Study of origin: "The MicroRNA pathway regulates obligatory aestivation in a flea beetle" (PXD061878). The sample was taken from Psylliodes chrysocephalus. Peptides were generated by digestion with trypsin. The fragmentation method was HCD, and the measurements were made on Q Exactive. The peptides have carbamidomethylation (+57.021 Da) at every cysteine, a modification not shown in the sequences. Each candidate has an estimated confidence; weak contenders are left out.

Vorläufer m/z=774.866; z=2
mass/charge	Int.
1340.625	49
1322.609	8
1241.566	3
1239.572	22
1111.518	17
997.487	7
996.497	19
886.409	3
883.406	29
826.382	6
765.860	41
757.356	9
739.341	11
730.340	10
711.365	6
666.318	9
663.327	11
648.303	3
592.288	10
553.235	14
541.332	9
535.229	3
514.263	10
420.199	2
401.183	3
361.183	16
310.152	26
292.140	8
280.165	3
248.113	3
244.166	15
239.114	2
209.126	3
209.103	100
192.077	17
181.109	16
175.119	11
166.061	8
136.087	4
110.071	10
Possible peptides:
  AHTQDLGYAGSCIR [secure]
Modifications: only the fixed ones; Explained intensity: 79%; Bonds covered: 10 of 13; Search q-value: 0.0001; From protein: Collagen IV NC1 domain-containing protein (PSYICH_LOCUS8565, A0A9P0D0J9); Location: 1882-1895; Protein's organism: Psylliodes chrysocephalus; Precursor neutral mass: 1547.717 Da
Peak annotations: y1 = 175.119; y5 = 592.288; y6 = 663.327; y7 = 826.382; y8 = 883.406; y9 = 996.497; y10 = 1111.518; y11 = 1239.572; y12 = 1340.625; y13++ = 739.341; b2 = 209.103; b3 = 310.152; b5 = 553.235; b6 = 666.318; b8 = 886.409; y12-H2O = 1322.609; y13-H2O++ = 730.340; b3-H2O = 292.140; b4-H2O = 420.199; b5-H2O = 535.229; b6-H2O = 648.303; a2 = 181.109; parent-H2O++ = 765.860; HT internal = 239.114; immonium H = 110.071